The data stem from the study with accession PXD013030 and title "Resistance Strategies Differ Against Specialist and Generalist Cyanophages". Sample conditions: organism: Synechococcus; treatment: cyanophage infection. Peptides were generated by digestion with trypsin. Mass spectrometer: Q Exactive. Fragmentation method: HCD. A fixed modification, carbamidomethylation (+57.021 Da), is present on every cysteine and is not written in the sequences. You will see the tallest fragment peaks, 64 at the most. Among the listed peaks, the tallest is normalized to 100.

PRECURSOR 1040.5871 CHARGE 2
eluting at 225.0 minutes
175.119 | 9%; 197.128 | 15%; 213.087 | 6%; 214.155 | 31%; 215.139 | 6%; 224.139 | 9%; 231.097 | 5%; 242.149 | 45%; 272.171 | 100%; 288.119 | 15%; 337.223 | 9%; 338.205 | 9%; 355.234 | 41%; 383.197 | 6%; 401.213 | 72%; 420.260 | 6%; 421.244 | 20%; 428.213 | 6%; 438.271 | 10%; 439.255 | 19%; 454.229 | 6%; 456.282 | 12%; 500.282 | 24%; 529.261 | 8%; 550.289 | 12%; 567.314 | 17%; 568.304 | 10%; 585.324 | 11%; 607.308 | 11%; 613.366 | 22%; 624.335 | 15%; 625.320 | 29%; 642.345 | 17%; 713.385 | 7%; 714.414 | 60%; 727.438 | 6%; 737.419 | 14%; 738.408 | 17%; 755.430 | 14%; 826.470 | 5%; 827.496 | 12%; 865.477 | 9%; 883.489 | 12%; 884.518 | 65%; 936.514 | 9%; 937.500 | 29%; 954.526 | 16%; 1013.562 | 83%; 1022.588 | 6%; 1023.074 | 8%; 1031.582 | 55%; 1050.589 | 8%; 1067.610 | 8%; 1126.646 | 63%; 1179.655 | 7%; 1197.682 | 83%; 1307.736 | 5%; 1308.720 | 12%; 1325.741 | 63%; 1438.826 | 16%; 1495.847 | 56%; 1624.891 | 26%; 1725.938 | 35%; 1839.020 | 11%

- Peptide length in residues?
  19 residues long.

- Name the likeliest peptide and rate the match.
  QLLTEGLQAIEGITLVEPR
Probability correct: 99%

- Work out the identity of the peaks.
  [(272.171, "y2"), (1013.562, "y9"), (1197.682, "y11"), (401.213, "y3"), (884.518, "y8"), (1126.646, "y10"), (1325.741, "y12"), (714.414, "y6"), (1495.847, "y14"), (1031.582, "p-18^2"), (242.149, "b2"), (355.234, "b3"), (1725.938, "y16"), (214.155, "a2"), (937.500, "b9-17"), (625.320, "b6-17"), (1624.891, "y15"), (500.282, "y4"), (613.366, "y5"), (439.255, "b4-17"), (738.408, "b7-17"), (642.345, "b6"), (567.314, "b5-18"), (1438.826, "y13"), (954.526, "b9"), (624.335, "b6-18"), (197.128, "internal LT-18"), (288.119, "internal TEG"), (737.419, "b7-18"), (755.430, "b7"), (456.282, "b4"), (827.496, "y7"), (1308.720, "y12-17"), (883.489, "b8"), (585.324, "b5"), (1839.020, "y17"), (438.271, "b4-18"), (175.119, "y1"), (865.477, "b8-18"), (338.205, "b3-17"), (224.139, "b2-18"), (936.514, "b9-18"), (337.223, "b3-18"), (1067.610, "b10"), (1050.589, "b10-17"), (727.438, "a7"), (213.087, "internal TE-18"), (428.213, "internal EGLQ"), (215.139, "internal LT"), (231.097, "internal TE"), (1307.736, "y12-18")]

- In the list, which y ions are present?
  y1, y2, y3, y4, y5, y6, y7, y8, y9, y10, y11, y12, y13, y14, y15, y16 and y17.

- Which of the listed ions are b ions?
  b2, b3, b4, b5, b6, b7, b8, b9 and b10.